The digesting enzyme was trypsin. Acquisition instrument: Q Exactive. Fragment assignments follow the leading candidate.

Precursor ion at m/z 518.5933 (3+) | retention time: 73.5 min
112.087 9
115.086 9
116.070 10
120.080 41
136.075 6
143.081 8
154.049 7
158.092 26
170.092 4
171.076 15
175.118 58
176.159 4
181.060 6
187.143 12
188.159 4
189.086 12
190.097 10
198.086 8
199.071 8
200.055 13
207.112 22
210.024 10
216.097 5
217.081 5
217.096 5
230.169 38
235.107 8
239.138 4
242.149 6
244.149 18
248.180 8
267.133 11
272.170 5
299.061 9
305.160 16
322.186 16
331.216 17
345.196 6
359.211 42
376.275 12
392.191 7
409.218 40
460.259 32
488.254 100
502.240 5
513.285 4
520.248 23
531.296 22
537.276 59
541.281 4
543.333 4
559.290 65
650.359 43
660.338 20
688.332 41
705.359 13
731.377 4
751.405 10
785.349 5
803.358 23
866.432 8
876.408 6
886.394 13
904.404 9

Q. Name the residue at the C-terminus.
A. Arginine [R].

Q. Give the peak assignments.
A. 175.118: y1, 322.186: y2, 409.218: y3, 537.276: y4, 650.359: y5, 751.405: y6, 866.432: y7, 359.211: b1, 488.254: b2, 559.290: b3, 688.332: b4, 803.358: b5, 904.404: b6, 158.092: y1-NH3, 305.160: y2-NH3, 392.191: y3-NH3, 520.248: y4-NH3, 541.281: b3-H2O, 785.349: b5-H2O, 886.394: b6-H2O, 331.216: a1, 460.259: a2, 531.296: a3, 660.338: a4, 876.408: a6, 189.086: int(N[+0.9840]T-CO), 198.086: int(QS-H2O), 199.071: int(N[+0.9840]T-H2O), 207.112: int(SF-CO), 216.097: int(QS), 217.081: int(N[+0.9840]T), 217.096: int(SF-H2O), 235.107: int(SF), 242.149: int(LQ), 112.087: immonium R-NH3, 120.080: immonium F, 230.169: cleaved tag

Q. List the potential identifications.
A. {"[+229.1629]-EEAEN[+0.9840]TLQSFR": "very high, 99%"}

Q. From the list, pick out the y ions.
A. y1, y2, y3, y4, y5, y6 and y7.

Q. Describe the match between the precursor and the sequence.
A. By calculation the m/z is 518.5930, which means an error of +0.6 ppm.